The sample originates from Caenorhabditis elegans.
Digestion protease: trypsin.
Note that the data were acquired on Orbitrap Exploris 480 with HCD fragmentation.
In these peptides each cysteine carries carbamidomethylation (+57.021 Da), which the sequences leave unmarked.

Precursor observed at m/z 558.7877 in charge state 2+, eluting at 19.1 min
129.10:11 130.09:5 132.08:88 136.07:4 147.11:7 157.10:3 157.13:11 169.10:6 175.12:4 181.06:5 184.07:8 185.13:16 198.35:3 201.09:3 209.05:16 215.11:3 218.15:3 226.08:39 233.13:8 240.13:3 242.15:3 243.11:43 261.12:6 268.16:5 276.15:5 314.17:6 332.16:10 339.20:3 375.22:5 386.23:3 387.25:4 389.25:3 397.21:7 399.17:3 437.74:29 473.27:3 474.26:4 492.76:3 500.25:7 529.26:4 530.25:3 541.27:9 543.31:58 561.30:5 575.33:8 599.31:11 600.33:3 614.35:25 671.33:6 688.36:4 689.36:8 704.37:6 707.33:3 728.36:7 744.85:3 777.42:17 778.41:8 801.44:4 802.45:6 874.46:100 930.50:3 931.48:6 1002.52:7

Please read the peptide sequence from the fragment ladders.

Precursor at m/z 558.7877 and 2+, hence neutral mass 1115.561 Da.

Stepping through the y ions from the C-terminus, beginning from water plus a proton (19.018):
y1 147.11: +128.09 = K
y2 276.15: +129.04 = E
y3 375.22: +99.07 = V
y5 543.31: +168.09 = perhaps A + P (order unknown)
y6 614.35: +71.04 = A
y7 777.42: +163.07 = Y
y8 874.46: +97.04 = P
y9 1002.52: +128.06 = Q
Last y ion to MH+: 114.05 = N

The steps fix NQPYA<168.09>VEK, where a mass stands for residues that they leave open.

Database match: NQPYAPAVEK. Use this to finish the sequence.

- PA: calculated 168.090, observed 168.09
Its calculated mass is 1115.561 Da, and the precursor gives 1115.561.

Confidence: confident, 99%
Assigned peaks:
147.11  y1 +K
276.15  y2 +E
375.22  y3 +V
543.31  y5 +PA
614.35  y6 +A
777.42  y7 +Y
874.46  y8 +P
437.74  y8(2+)
1002.52  y9 +Q
243.11  b2 +NQ
129.10  y1-18
130.09  y1-17
492.76  y9-18(2+)
226.08  b2-17
215.11  a2
169.10  internal AP
233.13  internal PY-28
240.13  internal APA
261.12  internal PY
268.16  internal PAV
332.16  internal PYA
339.20  internal APAV
397.21  internal PAVE
500.25  internal PYAPA
599.31  internal PYAPAV
136.07  immonium Y